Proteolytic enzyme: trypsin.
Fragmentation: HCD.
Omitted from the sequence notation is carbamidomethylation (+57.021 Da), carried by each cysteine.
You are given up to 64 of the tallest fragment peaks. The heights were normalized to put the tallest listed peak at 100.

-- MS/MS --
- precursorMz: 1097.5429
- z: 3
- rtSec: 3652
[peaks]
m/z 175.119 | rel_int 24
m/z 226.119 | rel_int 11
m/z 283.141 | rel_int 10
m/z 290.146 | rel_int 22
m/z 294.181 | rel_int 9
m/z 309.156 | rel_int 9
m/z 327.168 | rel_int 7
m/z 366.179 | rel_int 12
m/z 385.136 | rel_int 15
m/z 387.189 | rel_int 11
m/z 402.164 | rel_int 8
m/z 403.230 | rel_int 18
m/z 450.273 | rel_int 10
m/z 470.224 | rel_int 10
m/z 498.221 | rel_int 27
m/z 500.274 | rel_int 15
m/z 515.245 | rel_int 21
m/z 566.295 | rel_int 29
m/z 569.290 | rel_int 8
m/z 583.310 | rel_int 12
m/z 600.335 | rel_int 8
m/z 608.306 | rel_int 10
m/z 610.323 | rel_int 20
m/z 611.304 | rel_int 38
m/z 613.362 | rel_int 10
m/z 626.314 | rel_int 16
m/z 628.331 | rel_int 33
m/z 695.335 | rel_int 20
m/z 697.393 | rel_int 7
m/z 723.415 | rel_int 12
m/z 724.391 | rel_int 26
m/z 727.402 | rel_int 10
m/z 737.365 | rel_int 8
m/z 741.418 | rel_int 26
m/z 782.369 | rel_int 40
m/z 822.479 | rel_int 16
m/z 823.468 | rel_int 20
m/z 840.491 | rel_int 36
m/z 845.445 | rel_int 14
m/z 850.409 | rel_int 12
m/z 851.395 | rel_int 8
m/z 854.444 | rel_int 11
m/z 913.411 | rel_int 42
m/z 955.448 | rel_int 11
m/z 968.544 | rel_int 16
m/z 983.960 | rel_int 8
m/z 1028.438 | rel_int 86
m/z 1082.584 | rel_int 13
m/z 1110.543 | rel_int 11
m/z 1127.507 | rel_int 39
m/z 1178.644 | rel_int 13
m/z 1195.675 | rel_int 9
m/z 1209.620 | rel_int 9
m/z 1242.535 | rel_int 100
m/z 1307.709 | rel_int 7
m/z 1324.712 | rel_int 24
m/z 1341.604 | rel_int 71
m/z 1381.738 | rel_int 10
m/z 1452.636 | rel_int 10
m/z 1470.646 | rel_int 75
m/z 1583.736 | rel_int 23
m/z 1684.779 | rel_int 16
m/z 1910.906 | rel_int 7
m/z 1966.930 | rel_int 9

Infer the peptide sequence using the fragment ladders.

From precursor m/z 1097.5429 and charge 3+, the neutral mass comes to 3289.607 Da.

y-ion ladder, read starting at the C-terminus, from H2O plus a proton (19.018):
y1 175.119: +156.101 = R
y2 290.146: +115.027 = D
y3 403.230: +113.084 = L/I
y4 566.295: +163.065 = Y
y5 695.335: +129.040 = E
y6 782.369: +87.034 = S
y7 913.411: +131.042 = M
y8 1028.438: +115.027 = D
y9 1127.507: +99.069 = V
y10 1242.535: +115.028 = D
y11 1341.604: +99.069 = V
y12 1470.646: +129.042 = E
y13 1583.736: +113.090 = L/I
y14 1684.779: +101.043 = T
What remains between the final y ion and the whole peptide (MH+)? 1605.84 = a gap, left open

b ladder (N-terminus first), start = proton (1.007):
b? 402.164: +401.157 = a gap, left open
b? 515.245: +113.081 = L/I
b? 628.331: +113.086 = L/I
b? 741.418: +113.087 = L/I
b? 840.491: +99.073 = V
b? 968.544: +128.053 = Q
b? 1082.584: +114.040 = N
b? 1195.675: +113.091 = L/I
b? 1324.712: +129.037 = E
b? 1381.738: +57.026 = G

Between the cleavages of b 1381.738 and y 1684.779, by the precursor mass: 225.10 = tentatively P + Q, order unknown

Putting the steps together: <gap 401.157>LLLVQNLEG<gap 225.10>TLEVDVDMSEYLDR. This is not a full sequence. I and L are not distinguished.

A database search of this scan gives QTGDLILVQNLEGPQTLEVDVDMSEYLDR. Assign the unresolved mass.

401.157 = QTGD (calculated 401.155)
225.10 = PQ (calculated 225.111)
Peptide mass: 3289.602 Da (calculated).

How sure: 0.99
Fragment annotation: 175.119: y1 | 226.119: PQ internal | 283.141: GPQ internal | 290.146: y2 | 309.156: PQT-H2O internal | 327.168: PQT internal | 385.136: b4-NH3 | 387.189: TGDL internal | 402.164: b4 | 403.230: y3 | 498.221: b5-NH3 | 515.245: b5 | 566.295: y4 | 600.335: a6 | 610.323: b6-H2O | 611.304: b6-NH3 | 628.331: b6 | 695.335: y5 | 724.391: b7-NH3 | 741.418: b7 | 782.369: y6 | 822.479: b8-H2O | 840.491: b8 | 913.411: y7 | 955.448: y16(2+) | 968.544: b9 | 983.960: y17(2+) | 1028.438: y8 | 1082.584: b10 | 1127.507: y9 | 1178.644: b11-NH3 | 1195.675: b11 | 1242.535: y10 | 1324.712: b12 | 1341.604: y11 | 1381.738: b13 | 1452.636: y12-H2O | 1470.646: y12 | 1583.736: y13 | 1684.779: y14